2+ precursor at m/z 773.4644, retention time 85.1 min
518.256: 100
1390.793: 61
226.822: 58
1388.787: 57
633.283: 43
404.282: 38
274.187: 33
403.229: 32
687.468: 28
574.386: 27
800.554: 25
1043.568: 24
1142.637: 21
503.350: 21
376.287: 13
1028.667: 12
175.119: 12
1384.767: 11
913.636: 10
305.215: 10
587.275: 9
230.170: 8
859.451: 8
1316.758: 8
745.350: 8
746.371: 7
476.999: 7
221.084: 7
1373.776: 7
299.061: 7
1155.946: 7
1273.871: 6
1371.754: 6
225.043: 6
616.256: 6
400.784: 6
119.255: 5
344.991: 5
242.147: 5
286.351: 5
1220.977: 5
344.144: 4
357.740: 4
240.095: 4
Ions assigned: y1+ 175.119 | y2+ 274.187 | y3+ 403.229 | y4+ 518.256 | y5+ 633.283 | y6+ 746.371 | y7+ 859.451 | y9+ 1043.568 | y10+ 1142.637 | b1+ 404.282 | b2+ 503.350 | b3+ 574.386 | b4+ 687.468 | b5+ 800.554 | b6+ 913.636 | b7+ 1028.667 | y5-NH3+ 616.256 | a1+ 376.287 | internal LN[+0.9840]D 344.144 | intact tag 305.215
Top candidate: [+304.2071]-VVAILLN[+0.9840]DEVR
Confidence: 0.99
Modifications: a TMTpro tag on the N-terminus and deamidation on N7; Chemical formula: C63[13C]7H121N15[15N]2O21; Theoretical neutral mass: 1544.9098 Da; Share of listed intensity explained: 61%; Order not shown by the fragments: none

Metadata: Enzyme: trypsin. The instrument in this experiment was Orbitrap Fusion Lumos.